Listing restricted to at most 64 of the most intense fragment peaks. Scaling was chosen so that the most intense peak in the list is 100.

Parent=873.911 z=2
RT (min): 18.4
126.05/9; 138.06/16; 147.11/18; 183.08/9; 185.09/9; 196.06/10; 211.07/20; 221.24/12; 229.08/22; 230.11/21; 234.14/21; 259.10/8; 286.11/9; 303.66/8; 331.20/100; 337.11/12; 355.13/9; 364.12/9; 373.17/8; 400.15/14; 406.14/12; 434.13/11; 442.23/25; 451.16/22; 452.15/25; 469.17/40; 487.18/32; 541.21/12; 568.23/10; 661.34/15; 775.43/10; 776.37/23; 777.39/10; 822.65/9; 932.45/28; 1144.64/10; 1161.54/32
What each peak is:
mz,ion
147.11,y1
234.14,y2
331.20,y3
776.37,y7
932.45,y9
229.08,b2
286.11,b3
400.15,b4
487.18,b5
442.23,y4-NH3
211.07,b2-H2O
469.17,b5-H2O
568.23,b6-H2O
185.09,internal-PS
230.11,internal-TQ
259.10,internal-GNS
373.17,internal-GVDT
Proposed peptide: [Acetyl]-ADGNSVTQGVDTTQPSK - 90%
Theoretical neutral mass: 1745.8068 Da | Bonds covered: 9 of 16 | Residues whose order the peaks leave open: A1-D2, V6-Q8, G9-V10, D11-Q14

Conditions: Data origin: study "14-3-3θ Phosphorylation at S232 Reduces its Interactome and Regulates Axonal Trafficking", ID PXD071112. The origin of the sample is Mus musculus. Recorded for this sample: material: cerebral cortex; genotype: Cre control; sex: male; time: 3 months of age; extract: anti-14-3-3θ immunoprecipitation. The sample was digested using trypsin. Instrument and fragmentation method: LTQ Orbitrap Velos, HCD.